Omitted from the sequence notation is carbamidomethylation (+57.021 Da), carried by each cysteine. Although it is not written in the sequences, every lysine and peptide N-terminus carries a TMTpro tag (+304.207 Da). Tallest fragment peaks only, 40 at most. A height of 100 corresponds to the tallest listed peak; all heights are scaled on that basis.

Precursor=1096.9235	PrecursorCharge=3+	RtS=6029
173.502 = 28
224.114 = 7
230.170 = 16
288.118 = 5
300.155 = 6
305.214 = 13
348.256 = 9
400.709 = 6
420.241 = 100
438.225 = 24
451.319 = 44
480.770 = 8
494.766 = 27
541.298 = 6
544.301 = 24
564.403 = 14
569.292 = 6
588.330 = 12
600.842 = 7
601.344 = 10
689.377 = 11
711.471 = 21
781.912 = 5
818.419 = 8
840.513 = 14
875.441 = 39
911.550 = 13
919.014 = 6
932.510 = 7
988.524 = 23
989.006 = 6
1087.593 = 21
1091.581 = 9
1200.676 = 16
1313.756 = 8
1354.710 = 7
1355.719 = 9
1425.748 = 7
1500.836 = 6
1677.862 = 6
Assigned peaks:
451.319	y1 +K
564.403	y2 +L
711.471	y3 +F
840.513	y4 +E
911.550	y5 +A
1354.710	y9
1425.748	y10 +A
781.912	y11 2+ +H
420.241	b1 +D
588.330	b3 +PA
689.377	b4 +T
818.419	b5 +E
875.441	b6 +G
988.524	b7 +I
1087.593	b8 +V
1200.676	b9 +L
1313.756	b10 +I
932.510	b16 2+
288.118	internal TEG
300.155	internal EGI
569.292	internal PATEGI
305.214	intact tag
1355.719	y9 13C
Peptide call: DPATEGIVLIGEIGGHAEENAAEFLK (prob. 99%)
Calculated mass: 3287.7535 Da | Share of listed intensity explained: 67% | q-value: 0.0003 | Protein's organism: Rattus norvegicus | Measured neutral mass: 3287.749 Da

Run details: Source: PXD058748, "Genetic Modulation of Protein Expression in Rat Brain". Derived from Rattus norvegicus. Proteolysis was carried out with trypsin. Spectra from Orbitrap Fusion, fragmentation method HCD.